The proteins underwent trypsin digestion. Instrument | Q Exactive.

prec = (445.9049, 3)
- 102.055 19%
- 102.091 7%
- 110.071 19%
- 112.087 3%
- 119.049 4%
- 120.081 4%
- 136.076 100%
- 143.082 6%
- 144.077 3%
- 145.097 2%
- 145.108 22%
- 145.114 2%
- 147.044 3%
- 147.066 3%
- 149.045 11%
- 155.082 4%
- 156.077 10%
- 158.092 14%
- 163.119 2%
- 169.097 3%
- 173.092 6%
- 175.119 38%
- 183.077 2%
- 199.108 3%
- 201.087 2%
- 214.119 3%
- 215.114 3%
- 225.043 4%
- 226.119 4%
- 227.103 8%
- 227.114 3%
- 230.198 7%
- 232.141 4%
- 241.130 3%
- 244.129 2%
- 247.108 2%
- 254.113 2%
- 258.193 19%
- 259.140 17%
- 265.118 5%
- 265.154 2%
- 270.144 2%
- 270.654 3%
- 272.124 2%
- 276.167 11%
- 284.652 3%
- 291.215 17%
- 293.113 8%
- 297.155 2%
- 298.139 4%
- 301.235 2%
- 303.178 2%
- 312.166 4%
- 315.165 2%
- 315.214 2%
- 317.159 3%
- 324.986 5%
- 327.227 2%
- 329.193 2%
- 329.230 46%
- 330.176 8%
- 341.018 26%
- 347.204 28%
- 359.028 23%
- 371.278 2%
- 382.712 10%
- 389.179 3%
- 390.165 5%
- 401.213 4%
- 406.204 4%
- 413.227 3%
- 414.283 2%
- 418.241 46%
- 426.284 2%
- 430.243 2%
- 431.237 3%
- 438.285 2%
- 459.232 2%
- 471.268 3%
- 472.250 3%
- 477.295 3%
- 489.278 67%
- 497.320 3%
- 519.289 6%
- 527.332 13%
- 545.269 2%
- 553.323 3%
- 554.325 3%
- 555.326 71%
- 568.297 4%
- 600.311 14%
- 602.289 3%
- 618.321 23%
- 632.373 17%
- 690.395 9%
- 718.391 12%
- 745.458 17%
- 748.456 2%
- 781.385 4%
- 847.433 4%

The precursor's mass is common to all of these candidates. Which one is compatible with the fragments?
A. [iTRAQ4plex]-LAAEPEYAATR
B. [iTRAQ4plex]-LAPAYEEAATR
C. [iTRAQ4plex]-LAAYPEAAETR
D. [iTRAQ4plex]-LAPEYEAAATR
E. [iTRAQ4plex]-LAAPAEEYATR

Option: D; peptide: [iTRAQ4plex]-LAPEYEAAATR. b and y ions that find a matching peak: 6 for A, 8 for B, 4 for C, 13 for D and 6 for E.

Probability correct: 99%
Peak annotations: 102.06 (imm(E)); 112.09 (imm(R-NH3)); 136.08 (imm(Y)); 143.08 (AA internal); 145.10 (AT-CO internal); 145.11 (whole tag); 155.08 (AT-H2O internal); 158.09 (y1-NH3); 169.10 (AP internal); 173.09 (AT internal); 175.12 (y1); 183.08 (EA-H2O internal); 199.11 (PE-CO internal); 201.09 (EA internal); 214.12 (AAA internal); 226.12 (AAT-H2O internal); 227.10 (PE internal); 230.20 (a1); 244.13 (AAT internal); 254.11 (EAA-H2O internal); 258.19 (b1); 259.14 (y2-NH3); 265.12 (EY-CO internal); 272.12 (EAA internal); 276.17 (y2); 293.11 (EY internal); 298.14 (APE internal); 301.24 (a2); 315.17 (AAAT internal); 329.19 (y3-H2O); 329.23 (b2); 330.18 (y3-NH3); 347.20 (y3); 390.17 (PEY internal); 401.21 (y4-NH3); 418.24 (y4); 426.28 (b3); 471.27 (y5-H2O); 472.25 (y5-NH3); 489.28 (y5); 527.33 (a4); 555.33 (b4); 600.31 (y6-H2O); 618.32 (y6); 690.40 (a5); 718.39 (b5); 781.39 (y7); 847.43 (b6)